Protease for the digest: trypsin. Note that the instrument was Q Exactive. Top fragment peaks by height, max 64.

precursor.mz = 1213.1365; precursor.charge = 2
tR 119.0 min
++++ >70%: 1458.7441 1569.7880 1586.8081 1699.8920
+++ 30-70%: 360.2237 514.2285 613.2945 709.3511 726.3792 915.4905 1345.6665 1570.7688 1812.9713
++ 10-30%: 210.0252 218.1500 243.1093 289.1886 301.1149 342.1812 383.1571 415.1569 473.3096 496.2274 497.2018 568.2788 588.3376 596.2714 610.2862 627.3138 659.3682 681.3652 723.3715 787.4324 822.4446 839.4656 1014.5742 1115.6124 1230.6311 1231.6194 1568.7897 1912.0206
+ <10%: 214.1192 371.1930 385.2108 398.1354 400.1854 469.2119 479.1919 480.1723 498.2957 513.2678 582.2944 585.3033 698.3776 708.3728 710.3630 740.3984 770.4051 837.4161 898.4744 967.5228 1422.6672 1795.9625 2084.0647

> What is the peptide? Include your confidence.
{"VNQGDVLIQLDDTVQQADLAAAK": "very high, 99%"}

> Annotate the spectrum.
m/z 214.1192: b2
m/z 218.1500: y2
m/z 243.1093: int. NQ
m/z 289.1886: y3
m/z 301.1149: int. QGD
m/z 342.1812: b3
m/z 360.2237: y4
m/z 371.1930: int. ADLA
m/z 385.2108: int. GDVL
m/z 400.1854: int. QGDV
m/z 415.1569: int. NQGD
m/z 473.3096: y5
m/z 497.2018: b5-NH3
m/z 514.2285: b5
m/z 585.3033: a6
m/z 588.3376: y6
m/z 596.2714: b6-NH3
m/z 613.2945: b6
m/z 659.3682: y7
m/z 708.3728: b7-H2O
m/z 709.3511: b7-NH3
m/z 726.3792: b7
m/z 770.4051: y8-NH3
m/z 787.4324: y8
m/z 822.4446: b8-NH3
m/z 839.4656: b8
m/z 898.4744: y9-NH3
m/z 915.4905: y9
m/z 967.5228: b9
m/z 1115.6124: y11
m/z 1230.6311: y12
m/z 1345.6665: y13
m/z 1458.7441: y14
m/z 1568.7897: y15-H2O
m/z 1569.7880: y15-NH3
m/z 1586.8081: y15
m/z 1699.8920: y16
m/z 1795.9625: y17-NH3
m/z 1812.9713: y17
m/z 1912.0206: y18

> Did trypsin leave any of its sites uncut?
Missed cleavages: none.